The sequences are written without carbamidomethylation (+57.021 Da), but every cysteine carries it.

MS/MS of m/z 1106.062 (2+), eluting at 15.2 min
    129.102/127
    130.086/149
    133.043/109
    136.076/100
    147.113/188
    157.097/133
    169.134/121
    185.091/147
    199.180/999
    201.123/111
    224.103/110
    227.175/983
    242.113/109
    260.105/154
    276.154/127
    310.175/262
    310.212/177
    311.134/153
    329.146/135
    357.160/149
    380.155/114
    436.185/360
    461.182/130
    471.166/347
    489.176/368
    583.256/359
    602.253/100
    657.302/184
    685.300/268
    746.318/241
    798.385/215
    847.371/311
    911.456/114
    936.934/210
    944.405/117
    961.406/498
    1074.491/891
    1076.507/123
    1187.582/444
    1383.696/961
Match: LIIPSGSCPVILNTYFCEK
P(correct): 99%
PTMs: only the fixed ones
Cleavages seen: 11 of 18
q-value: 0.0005
Measured neutral mass: 2210.109 Da
Order not fixed by the main ion series: I3-C8, P9-V10
Fragment annotation: {"199.180": "a2", "227.175": "b2", "1383.696": "y11", "1074.491": "y8", "961.406": "y7", "1187.582": "y9", "489.176": "PSGSC internal", "436.185": "y3", "583.256": "y4", "471.166": "YFC internal", "847.371": "y6", "746.318": "y5", "147.113": "y1", "310.212": "PVI internal", "130.086": "y1-17", "357.160": "CPV internal", "185.091": "PS internal", "329.146": "PSGS internal", "157.097": "PS-28 internal", "129.102": "y1-18", "276.154": "y2", "224.103": "PSG-18 internal", "242.113": "PSG internal", "133.043": "immonium C(cam)", "136.076": "immonium Y"}

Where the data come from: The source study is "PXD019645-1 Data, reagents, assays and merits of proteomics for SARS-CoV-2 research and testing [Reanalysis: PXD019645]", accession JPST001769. Proteins were subjected to digestion with trypsin. Recorded on Orbitrap Fusion Lumos.